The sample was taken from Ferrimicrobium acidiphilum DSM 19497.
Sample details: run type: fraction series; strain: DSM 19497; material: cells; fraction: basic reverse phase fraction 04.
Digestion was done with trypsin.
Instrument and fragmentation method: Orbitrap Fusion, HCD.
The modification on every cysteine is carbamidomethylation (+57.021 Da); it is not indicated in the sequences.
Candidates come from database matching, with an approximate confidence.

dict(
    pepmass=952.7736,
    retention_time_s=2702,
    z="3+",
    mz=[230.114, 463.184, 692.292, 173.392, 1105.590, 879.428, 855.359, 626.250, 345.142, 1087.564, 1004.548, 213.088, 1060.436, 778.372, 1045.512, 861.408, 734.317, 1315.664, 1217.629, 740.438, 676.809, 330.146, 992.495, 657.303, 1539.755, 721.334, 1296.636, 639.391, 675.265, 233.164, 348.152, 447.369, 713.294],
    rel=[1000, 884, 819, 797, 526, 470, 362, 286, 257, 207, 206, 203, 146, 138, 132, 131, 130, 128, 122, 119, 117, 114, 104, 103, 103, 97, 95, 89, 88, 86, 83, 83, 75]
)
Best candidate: LLPPFATTYTPSYSGAGGGYYPSYDPN [good, 90%]
Monoisotopic mass: 2855.2966 Da; Share of listed intensity explained: 55%; Backbone bonds with an ion: 8 of 26; From protein: cytochrome-c oxidase (ctaC2, A0A0D8FR91); Location: 273-299; Protein's organism: Ferrimicrobium acidiphilum; Precursor neutral mass: 2855.299 Da; Cleavage: one end was not made by the enzyme; Order taken from the database: L1-A6, T8-Y9, P11-Y20, P22-Y24, P26-N27
Peaks accounted for: 213.088 [y2-NH3] | 230.114 [y2] | 345.142 [y3] | 463.184 [int(PSYD)] | 639.391 [b6] | 675.265 [y6-NH3] | 692.292 [y6] | 740.438 [b7] | 855.359 [y7] | 1004.548 [b9] | 1105.590 [b10]